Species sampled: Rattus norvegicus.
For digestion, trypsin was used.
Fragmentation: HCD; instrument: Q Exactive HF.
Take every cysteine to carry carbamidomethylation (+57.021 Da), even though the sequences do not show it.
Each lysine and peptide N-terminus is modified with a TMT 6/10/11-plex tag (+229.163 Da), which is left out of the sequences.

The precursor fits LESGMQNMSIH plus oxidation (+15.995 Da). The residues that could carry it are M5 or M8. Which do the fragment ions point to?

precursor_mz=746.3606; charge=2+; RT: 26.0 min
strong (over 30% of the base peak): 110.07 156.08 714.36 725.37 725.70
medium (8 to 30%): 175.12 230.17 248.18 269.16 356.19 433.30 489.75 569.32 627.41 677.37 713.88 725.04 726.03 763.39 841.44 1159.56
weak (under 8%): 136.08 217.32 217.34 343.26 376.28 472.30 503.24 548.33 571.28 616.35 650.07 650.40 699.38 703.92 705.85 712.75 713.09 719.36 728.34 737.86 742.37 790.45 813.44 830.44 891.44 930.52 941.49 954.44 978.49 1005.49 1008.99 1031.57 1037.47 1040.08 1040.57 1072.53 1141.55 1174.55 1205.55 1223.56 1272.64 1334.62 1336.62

The site is M5, that is, LESGM[Oxidation]QNMSIH. With the modification on M5 there is a fit to b5 at 763.39, b6 at 891.44 and b7 at 1005.49; with it on M8 there is not.

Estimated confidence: 99%
Ion assignments:
mz,ion
110.07,imm(H)
156.08,y1
230.17,whole tag
269.16,y2
343.26,b1
356.19,y3
472.30,b2
616.35,b4
714.36,precursor-64(2+)
763.39,b5
891.44,b6
941.49,b7-64
1005.49,b7
1072.53,b8-64
1159.56,b9-64
1205.55,b9-18
1223.56,b9